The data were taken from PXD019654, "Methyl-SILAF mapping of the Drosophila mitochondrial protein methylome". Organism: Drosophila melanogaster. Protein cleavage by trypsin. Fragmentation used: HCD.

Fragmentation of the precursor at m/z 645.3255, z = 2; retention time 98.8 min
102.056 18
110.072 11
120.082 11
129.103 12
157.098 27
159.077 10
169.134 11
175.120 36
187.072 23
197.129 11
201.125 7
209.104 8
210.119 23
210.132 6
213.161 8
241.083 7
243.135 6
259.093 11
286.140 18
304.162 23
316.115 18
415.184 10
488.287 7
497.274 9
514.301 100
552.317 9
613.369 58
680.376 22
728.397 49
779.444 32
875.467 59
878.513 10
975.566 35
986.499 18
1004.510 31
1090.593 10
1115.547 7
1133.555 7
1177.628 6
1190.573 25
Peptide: VGEEFDVPLER (almost certain, 99%)
Explained intensity: 73%
Bond coverage: 9 of 10
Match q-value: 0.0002
Order not fixed by the main ion series: P8-L9
Peak identities:
102.06  imm E
120.08  imm F
129.10  a2
157.10  b2
159.08  int GE-CO
169.13  int VP-CO
175.12  y1
187.07  int GE
197.13  int VP
241.08  int EE-H2O
243.14  int LE
259.09  int EE
286.14  b3
304.16  y2
316.12  int GEE
415.18  b4
497.27  y4-NH3
514.30  y4
613.37  y5
728.40  y6
875.47  y7
1004.51  y8
1133.56  y9
1190.57  y10
Probably mixed in: LSDPVVQYTLR (2+, m/z 645.86): b2 201.13, y4 552.32, y5 680.38, y6 779.44, y7 878.51, y8 975.57, y9 1090.59, y10 1177.63